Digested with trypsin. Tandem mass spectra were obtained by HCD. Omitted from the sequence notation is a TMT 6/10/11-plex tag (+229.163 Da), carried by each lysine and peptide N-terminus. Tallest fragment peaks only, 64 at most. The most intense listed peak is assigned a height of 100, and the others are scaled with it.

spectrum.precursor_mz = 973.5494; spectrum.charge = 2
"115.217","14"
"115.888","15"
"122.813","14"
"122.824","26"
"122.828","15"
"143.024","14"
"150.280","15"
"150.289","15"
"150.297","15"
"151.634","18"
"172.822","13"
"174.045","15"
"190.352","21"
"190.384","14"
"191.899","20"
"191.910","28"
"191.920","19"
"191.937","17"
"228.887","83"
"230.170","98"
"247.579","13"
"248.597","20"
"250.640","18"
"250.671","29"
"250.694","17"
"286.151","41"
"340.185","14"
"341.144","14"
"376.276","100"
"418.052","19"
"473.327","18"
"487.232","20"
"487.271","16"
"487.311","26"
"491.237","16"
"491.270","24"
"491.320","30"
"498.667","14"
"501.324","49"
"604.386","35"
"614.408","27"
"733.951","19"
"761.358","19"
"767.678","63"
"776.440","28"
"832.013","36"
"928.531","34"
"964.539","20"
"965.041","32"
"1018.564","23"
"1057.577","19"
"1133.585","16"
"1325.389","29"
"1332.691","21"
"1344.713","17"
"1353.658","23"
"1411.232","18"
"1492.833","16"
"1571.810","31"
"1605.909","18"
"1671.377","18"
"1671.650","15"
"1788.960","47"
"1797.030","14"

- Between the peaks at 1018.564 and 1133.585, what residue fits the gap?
  The peaks are 115.021 apart, matching aspartate (D) with residue mass 115.027.

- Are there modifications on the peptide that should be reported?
  Nope.

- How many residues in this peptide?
  A total of 14 residues.

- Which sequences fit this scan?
  TGILAQDELGDLDK
Confidence: high, 99%

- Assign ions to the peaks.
  376.28 -> y1 | 604.39 -> y3 | 776.44 -> y5 | 1018.56 -> y7 | 1133.59 -> y8 | 1332.69 -> y10 | 501.32 -> b3 | 614.41 -> b4 | 928.53 -> b7 | 1057.58 -> b8 | 473.33 -> a3 | 964.54 -> parent-H2O²⁺ | 965.04 -> parent-NH3²⁺ | 230.17 -> cleaved tag

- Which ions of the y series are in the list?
  y1, y3, y5, y7, y8 and y10.

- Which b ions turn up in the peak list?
  b3, b4, b7 and b8.